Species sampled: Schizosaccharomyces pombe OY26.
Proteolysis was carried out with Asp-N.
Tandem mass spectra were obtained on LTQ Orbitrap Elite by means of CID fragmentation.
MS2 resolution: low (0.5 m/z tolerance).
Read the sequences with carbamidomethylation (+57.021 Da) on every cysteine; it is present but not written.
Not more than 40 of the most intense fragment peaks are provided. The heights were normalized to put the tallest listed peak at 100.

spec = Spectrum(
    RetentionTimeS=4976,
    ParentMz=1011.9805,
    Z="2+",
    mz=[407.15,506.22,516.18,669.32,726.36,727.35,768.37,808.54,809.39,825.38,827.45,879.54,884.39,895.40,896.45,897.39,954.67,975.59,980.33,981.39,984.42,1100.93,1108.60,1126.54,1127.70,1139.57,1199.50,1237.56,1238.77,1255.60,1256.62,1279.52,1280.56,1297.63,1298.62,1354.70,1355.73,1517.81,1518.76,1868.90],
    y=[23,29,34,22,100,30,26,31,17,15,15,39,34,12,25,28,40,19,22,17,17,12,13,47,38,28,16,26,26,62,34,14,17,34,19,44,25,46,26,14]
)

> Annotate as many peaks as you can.
516.18 → y4
726.36 → y6
827.45 → y7
884.39 → y8
1126.54 → y10
1255.60 → y11
1354.70 → y12
1517.81 → y13
954.67 → y16(2+)
407.15 → b3
506.22 → b4
669.32 → b5
768.37 → b6
897.39 → b7
1139.57 → b9
1297.63 → b11
1108.60 → y10-H2O
1237.56 → y11-H2O
1279.52 → b11-H2O
1280.56 → b11-NH3
727.35 → y6 M+1
1127.70 → y10 M+1
1256.62 → y11 M+1
1298.62 → b11 M+1
1355.73 → y12 M+1
1518.76 → y13 M+1

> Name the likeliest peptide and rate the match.
DYQVYVEKNGTPISSWH
Est. probability: 0.99

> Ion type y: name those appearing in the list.
y4, y6, y7, y8, y10, y11, y12, y13 and y16.

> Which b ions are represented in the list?
b3, b4, b5, b6, b7, b9 and b11.